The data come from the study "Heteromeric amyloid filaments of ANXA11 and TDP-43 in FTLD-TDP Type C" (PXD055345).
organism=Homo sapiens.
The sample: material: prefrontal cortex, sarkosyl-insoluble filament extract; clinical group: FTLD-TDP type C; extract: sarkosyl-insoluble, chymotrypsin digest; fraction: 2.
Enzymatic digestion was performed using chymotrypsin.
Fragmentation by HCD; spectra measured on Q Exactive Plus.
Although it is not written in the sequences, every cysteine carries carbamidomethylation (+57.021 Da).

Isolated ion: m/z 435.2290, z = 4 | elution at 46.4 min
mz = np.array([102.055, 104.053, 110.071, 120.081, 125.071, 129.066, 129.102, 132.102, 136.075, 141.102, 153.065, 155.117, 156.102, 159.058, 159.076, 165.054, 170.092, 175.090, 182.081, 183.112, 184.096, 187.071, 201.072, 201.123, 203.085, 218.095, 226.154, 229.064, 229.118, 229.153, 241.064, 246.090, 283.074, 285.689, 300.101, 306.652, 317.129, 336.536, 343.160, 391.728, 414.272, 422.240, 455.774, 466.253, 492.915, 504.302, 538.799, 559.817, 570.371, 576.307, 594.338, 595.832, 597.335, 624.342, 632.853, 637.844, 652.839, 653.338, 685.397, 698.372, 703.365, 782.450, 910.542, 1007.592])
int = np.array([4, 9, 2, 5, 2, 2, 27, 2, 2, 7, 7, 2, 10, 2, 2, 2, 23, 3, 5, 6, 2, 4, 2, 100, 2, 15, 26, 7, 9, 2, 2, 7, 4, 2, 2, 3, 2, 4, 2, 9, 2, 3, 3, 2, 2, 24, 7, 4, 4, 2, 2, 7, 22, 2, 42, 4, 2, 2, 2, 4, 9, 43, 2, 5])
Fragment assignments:
y1 +L: 132.102
y4 +PKG: 414.272
y5 +R: 570.371
y5^2: 285.689
y6 +D: 685.397
y7 +P: 782.450
y7^2: 391.728
y8 +K: 910.542
y8^2: 455.774
y9 +P: 1007.592
y9^2: 504.302
y9^3: 336.536
y11^2 +GE: 597.335
y12^2 +A: 632.853
y12^3: 422.240
y13^2 +M: 698.372
b2 +DI: 229.118
b3 +N: 343.160
y10-H2O^2: 559.817
y12-NH3^2: 624.342
a2: 201.123
internal AG: 129.066
internal GE-CO: 159.076
internal MA-CO: 175.090
internal GE: 187.071
internal MA: 203.085
internal NM-CO: 218.095
internal PK: 226.154
internal NM: 246.090
internal NMA: 317.129
internal PKPDR: 594.338
imm. E: 102.055
imm. M: 104.053
Possible peptides: {"DINMAGEPKPDRPKGL": "99%"}
Modifications: none
Molecular formula: C74H124N22O24S
Monoisotopic mass: 1736.8880 Da
Share of listed intensity explained: 70%
Bond coverage: 11 of 15
From protein: RNA-binding protein Raly (RALY, Q9UKM9)
Residues the ladder does not order: D1-I2, G6-E7, P13-G15